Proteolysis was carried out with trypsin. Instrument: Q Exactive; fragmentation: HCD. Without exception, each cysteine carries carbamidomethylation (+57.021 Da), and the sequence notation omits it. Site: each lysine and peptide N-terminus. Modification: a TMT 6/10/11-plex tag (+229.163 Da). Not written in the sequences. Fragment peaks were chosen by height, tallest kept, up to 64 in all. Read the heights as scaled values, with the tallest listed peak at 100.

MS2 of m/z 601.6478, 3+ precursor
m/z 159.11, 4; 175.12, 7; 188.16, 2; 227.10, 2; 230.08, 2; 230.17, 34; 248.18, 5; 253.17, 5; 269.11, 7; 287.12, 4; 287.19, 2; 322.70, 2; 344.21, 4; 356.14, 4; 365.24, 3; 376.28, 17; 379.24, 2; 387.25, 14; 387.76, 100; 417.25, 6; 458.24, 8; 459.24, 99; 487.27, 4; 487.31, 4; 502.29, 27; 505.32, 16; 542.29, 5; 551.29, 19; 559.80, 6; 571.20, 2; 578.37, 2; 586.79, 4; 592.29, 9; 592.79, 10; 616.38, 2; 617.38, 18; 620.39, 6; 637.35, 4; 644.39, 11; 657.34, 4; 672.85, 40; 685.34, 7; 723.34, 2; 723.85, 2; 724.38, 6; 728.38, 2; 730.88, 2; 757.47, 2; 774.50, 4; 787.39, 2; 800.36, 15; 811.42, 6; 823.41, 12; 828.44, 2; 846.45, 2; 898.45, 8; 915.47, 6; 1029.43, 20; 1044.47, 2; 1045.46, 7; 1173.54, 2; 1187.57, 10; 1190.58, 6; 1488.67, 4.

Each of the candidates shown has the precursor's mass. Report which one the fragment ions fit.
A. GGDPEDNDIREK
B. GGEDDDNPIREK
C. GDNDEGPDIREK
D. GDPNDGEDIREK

A, namely GGDPEDNDIREK.

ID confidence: confident, 99%
Interpreted peaks:
227.10  internal PE
230.08  internal DN
230.17  whole tag
253.17  y2 2+
287.19  b1
322.70  y3-NH3 2+
344.21  b2
376.28  y1
379.24  y4-NH3 2+
387.76  y4 2+
459.24  b3
487.31  y2-H2O
502.29  y6 2+
505.32  y2
551.29  y7-NH3 2+
559.80  y7 2+
571.20  internal PEDND
644.39  y3-NH3
657.34  a5
672.85  y9 2+
685.34  b5
757.47  y4-NH3
774.50  y4
800.36  b6
1029.43  b8